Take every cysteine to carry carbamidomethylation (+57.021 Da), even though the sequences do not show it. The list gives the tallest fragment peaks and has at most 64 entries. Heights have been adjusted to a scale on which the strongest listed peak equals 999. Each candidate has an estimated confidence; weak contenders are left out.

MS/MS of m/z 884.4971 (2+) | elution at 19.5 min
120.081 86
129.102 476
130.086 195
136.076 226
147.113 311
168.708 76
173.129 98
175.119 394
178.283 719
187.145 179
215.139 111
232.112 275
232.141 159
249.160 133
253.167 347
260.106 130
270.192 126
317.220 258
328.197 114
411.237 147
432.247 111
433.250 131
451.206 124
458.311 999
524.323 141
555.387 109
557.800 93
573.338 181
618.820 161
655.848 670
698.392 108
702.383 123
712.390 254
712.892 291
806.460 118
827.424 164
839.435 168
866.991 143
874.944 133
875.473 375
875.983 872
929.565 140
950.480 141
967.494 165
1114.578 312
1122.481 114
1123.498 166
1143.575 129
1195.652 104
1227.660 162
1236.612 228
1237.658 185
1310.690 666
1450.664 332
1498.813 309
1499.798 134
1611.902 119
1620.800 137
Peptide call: LRSALLFQHEDLIGR
Estimated probability: 99%
Formula: C79H130N24O22
Monoisotopic mass: 1766.9792 Da
Error: +0.3 ppm
Species: Mus musculus
Measured neutral mass: 1766.980 Da
Order taken from the database: L1-R2, S3-L5
Assigned peaks: 175.12 [y1], 232.14 [y2], 458.31 [y4], 573.34 [y5], 702.38 [y6], 839.44 [y7], 967.49 [y8], 1114.58 [y9], 1227.66 [y10], 1498.81 [y13], 270.19 [b2], 929.57 [b8], 1195.65 [b10], 1310.69 [b11], 655.85 [b11^2+], 712.39 [b12^2+], 328.20 [y3-NH3], 950.48 [y8-NH3], 253.17 [b2-NH3], 411.24 [b4-NH3], 524.32 [b5-NH3], 875.98 [prec-NH3^2+], 120.08 [Imm-F], 712.89 [b12^2+ M+1]

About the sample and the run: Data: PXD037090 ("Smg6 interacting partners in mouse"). The origin of the sample is Mus musculus. Experimental condition: material: chromatoid body from testis; genotype: control (Smg6 floxed, Ngn3-Cre negative); extract: DDX4 immunoprecipitation (chromatoid body isolation). Digestion of the proteins employed trypsin. The fragmentation method was HCD, and the measurements were made on LTQ Orbitrap Elite.